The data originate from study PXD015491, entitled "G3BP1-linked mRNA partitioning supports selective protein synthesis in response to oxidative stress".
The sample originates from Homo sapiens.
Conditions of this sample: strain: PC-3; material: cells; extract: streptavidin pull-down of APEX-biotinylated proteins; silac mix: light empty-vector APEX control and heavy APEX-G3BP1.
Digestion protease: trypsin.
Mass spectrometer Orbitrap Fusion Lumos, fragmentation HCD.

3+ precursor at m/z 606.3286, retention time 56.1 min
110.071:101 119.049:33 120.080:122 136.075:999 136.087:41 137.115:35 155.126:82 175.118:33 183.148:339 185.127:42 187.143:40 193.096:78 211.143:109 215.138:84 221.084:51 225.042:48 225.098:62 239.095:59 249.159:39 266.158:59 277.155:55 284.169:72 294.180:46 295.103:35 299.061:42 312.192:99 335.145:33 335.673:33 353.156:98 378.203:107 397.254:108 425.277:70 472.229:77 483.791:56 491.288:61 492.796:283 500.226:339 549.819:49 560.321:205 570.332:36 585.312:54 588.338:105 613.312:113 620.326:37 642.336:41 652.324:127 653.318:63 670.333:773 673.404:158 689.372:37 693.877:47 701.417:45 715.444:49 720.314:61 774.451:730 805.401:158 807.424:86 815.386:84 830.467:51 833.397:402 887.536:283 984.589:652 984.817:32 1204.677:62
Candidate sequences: {"HSQFIGYPITLYLEK[Label:13C(6)15N(2)]": 0.50, "HSQFLGYPITLYLEK[Label:13C(6)15N(2)]": 0.50}
Identified fragments, taking the likeliest candidate:
  136.075 imm. Y
  670.333 b6
  774.451 y6
  984.589 y8
  833.397 b7
  500.226 b4
  183.148 PI-CO internal
  492.796 y8++
  887.536 y7
  560.321 y4
  805.401 a7
  673.404 y5
  652.324 b6-H2O
  120.080 imm. F
  613.312 b5
  211.143 PI internal
  397.254 y3
  378.203 TLY internal
  588.338 PITLY internal
  110.071 imm. H
  312.192 PIT internal
  353.156 b3
  815.386 b7-H2O
  215.138 IT internal
  155.126 y1
  472.229 a4
  284.169 y2
  425.277 PITL internal
  1204.677 y10
  225.098 b2
  491.288 ITLY internal
  266.158 y2-H2O
  483.791 y8-H2O++
  277.155 LY internal
  585.312 a5
  294.180 PIT-H2O internal
  642.336 a6
  187.143 IT-CO internal
  249.159 LY-CO internal
  620.326 b11-H2O++
  137.115 y1-H2O
  335.145 b3-H2O
  335.673 b6++